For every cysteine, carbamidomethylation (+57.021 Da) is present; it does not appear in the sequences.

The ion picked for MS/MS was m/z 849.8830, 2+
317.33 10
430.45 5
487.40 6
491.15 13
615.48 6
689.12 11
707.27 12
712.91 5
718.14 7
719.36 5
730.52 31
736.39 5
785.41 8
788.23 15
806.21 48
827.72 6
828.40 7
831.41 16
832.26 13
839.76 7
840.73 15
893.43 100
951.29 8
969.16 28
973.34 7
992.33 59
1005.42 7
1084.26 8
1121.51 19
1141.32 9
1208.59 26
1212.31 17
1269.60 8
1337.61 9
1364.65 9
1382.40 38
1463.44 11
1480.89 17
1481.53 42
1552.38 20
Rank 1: DMDESEVYDQGLVAK
Probability correct: 0.99
Elemental formula: C71H111N17O29S | Error: +3.5 ppm | Explained intensity: 83% | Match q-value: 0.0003 | Protein's organism: Anaerotignum neopropionicum
Explained peaks:
317.33 10 y(3)
430.45 5 y(4)
487.40 6 y(5)
491.15 13 b(4)
615.48 6 y(6)
689.12 11 b(6)-H2O
707.27 12 b(6)
712.91 5 unassigned
718.14 7 unassigned
719.36 5 unassigned
730.52 31 y(7)
736.39 5 unassigned
785.41 8 unassigned
788.23 15 b(7)-H2O
806.21 48 b(7)
827.72 6 unassigned
828.40 7 unassigned
831.41 16 unassigned
832.26 13 unassigned
839.76 7 unassigned
840.73 15 prec-H2O++
893.43 100 y(8)
951.29 8 b(8)-H2O
969.16 28 b(8)
973.34 7 unassigned
992.33 59 y(9)
1005.42 7 unassigned
1084.26 8 b(9)
1121.51 19 y(10)
1141.32 9 unassigned
1208.59 26 y(11)
1212.31 17 b(10)
1269.60 8 b(11)
1337.61 9 y(12)
1364.65 9 b(12)-H2O
1382.40 38 b(12)
1463.44 11 b(13)-H2O
1480.89 17 unassigned
1481.53 42 b(13)
1552.38 20 b(14)

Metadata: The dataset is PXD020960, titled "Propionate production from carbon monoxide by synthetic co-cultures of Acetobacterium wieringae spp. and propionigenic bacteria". The study's record names Acetobacterium wieringae and Anaerotignum neopropionicum DSM 3847. The sample: strain: Acetobacterium wieringae strain JM + Anaerotignum neopropionicum DSM 3847; material: cell pellet; treatment: carbon monoxide with 20 mM acetate; medium: basal medium with 1 mM formate, 0.1 g/L yeast extract, 20 mM acetate, CO/N2/CO2 (50:30:20) headspace; time: day 4; extract: SDS lysate, in-gel trypsin digest; fraction: gel slice 1. Proteins were proteolysed with trypsin. Instrument = LTQ Orbitrap; fragmentation = CID. Expect fragment mass errors of up to 0.5 m/z.